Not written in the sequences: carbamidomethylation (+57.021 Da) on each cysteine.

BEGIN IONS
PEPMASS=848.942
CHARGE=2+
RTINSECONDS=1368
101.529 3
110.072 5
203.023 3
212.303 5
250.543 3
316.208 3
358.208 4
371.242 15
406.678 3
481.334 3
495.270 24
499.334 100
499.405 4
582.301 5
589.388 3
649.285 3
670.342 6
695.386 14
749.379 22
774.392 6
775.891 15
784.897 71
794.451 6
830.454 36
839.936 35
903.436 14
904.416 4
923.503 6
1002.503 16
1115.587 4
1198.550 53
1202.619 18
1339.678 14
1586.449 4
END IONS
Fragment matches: y4 = 499.33, y6 = 774.39, y7 = 903.44, y8 = 1002.50, y9 = 1115.59, y10 = 1202.62, y11 = 1339.68, y11^2 = 670.34, y13^2 = 749.38, y14^2 = 784.90, b4 = 358.21, b5 = 495.27, b6 = 582.30, b7 = 695.39, b8 = 794.45, b11 = 1198.55, b14^2 = 775.89, precursor-H2O^2 = 839.94, imm(H) = 110.07
ID: KASAHSIVECDPVRK - 99%
Modifications: only the fixed ones
Calculated monoisotopic mass: 1695.8726 Da
Precursor neutral mass: 1695.869 Da
Order taken from the database: S3-A4, C10-D11, P12-R14

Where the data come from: Sample: Homo sapiens. The sample: strain: HEK293; material: cells; extract: anti-FLAG immunoprecipitate. Protease for the digest: trypsin. Method used for fragmentation: HCD.